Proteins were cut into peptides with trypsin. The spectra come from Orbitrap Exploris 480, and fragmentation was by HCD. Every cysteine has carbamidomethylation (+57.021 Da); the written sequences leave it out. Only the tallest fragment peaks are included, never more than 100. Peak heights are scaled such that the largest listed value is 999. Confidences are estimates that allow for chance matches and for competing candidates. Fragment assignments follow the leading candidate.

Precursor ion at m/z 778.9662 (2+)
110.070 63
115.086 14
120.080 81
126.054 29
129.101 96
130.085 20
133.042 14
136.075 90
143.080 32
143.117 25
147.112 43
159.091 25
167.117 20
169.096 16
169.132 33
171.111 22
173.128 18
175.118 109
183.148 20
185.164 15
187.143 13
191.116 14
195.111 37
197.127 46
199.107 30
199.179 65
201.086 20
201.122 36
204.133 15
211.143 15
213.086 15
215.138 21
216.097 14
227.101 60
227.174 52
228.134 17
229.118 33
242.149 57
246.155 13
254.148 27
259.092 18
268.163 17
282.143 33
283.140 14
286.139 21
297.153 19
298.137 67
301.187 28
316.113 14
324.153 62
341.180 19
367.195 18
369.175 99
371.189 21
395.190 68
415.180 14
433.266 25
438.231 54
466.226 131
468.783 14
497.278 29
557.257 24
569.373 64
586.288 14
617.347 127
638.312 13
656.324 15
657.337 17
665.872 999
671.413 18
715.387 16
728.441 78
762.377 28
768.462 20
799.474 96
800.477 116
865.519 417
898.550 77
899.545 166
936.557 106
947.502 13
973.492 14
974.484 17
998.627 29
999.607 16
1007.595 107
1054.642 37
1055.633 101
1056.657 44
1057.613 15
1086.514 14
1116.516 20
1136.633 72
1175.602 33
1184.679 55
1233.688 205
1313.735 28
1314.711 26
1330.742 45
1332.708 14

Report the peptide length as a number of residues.
A total of 15 residues.

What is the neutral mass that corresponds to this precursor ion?
1555.918 Da. Working: subtract the proton mass 1.00728 from the m/z, then multiply by 2.

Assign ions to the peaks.
175.118 y1
246.155 y2
569.373 y5
768.462 y7
865.519 y8
433.266 y8(2+)
936.557 y9
468.783 y9(2+)
1007.595 y10
1136.633 y11
1233.688 y12
617.347 y12(2+)
1330.742 y13
665.872 y13(2+)
227.174 b2
199.179 a2
167.117 int. PP-CO
169.096 int. AP
183.148 int. LP-CO
195.111 int. PP
199.107 int. PE-CO
201.086 int. EA
211.143 int. LP
227.101 int. PE
297.153 int. PAQ
298.137 int. PEA
324.153 int. PPE
369.175 int. PEAA
395.190 int. PPEA
466.226 int. PPEAA

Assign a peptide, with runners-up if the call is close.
{"LLPPEAAPAQPILAR": "90%"}
Likely interfering peptide: AAVEEGVVAGGGVALVR, charge 2, m/z 777.44; its peaks: b2 143.080, b3 242.149, b4 371.189, b6 557.257, b7 656.324, y7 671.413, y8 728.441, y9 799.474